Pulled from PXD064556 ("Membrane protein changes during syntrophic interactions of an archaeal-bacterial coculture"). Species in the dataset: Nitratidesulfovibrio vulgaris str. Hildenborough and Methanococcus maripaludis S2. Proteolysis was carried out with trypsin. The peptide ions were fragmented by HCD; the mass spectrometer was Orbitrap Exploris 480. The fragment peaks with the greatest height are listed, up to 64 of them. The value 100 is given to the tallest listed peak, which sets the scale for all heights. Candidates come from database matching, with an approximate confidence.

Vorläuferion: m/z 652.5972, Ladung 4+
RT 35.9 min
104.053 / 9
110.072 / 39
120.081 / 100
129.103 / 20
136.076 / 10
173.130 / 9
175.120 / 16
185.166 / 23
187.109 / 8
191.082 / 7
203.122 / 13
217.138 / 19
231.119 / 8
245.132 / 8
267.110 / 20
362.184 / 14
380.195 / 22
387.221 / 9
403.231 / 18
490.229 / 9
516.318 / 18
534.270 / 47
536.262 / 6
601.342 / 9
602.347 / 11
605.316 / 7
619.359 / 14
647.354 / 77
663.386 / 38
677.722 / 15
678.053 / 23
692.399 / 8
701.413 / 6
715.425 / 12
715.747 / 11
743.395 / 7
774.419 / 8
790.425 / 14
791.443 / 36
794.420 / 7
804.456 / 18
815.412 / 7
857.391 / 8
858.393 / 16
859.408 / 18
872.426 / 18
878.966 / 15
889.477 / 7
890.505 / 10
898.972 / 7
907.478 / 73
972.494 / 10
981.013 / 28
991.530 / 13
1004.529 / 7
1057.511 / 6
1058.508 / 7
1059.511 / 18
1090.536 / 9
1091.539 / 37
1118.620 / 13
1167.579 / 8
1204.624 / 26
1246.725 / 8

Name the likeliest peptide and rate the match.
1. HELPGLFGGGMQHKDLVQFLVER: 99%

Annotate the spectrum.
- Imm-M, 104.053
- Imm-H, 110.072
- Imm-F, 120.081
- y1, 175.120
- b2, 267.110
- b3-H2O, 362.184
- b3, 380.195
- y6-H2O^2, 387.221
- y3, 403.231
- y4, 516.318
- b5, 534.270
- y16^3, 605.316
- a6, 619.359
- b6, 647.354
- y5, 663.386
- y11^2, 692.399
- y20^3, 743.395
- y6-NH3, 774.419
- y6, 791.443
- b7, 794.420
- y15^2, 878.966
- y7, 890.505
- y16-NH3^2, 898.972
- y16^2, 907.478
- y17-NH3^2, 972.494
- y17^2, 981.013
- y9, 1118.620
- y10, 1246.725

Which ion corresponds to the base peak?
Ion Imm-F is the peak at m/z 120.081: the immonium ion of phenylalanine.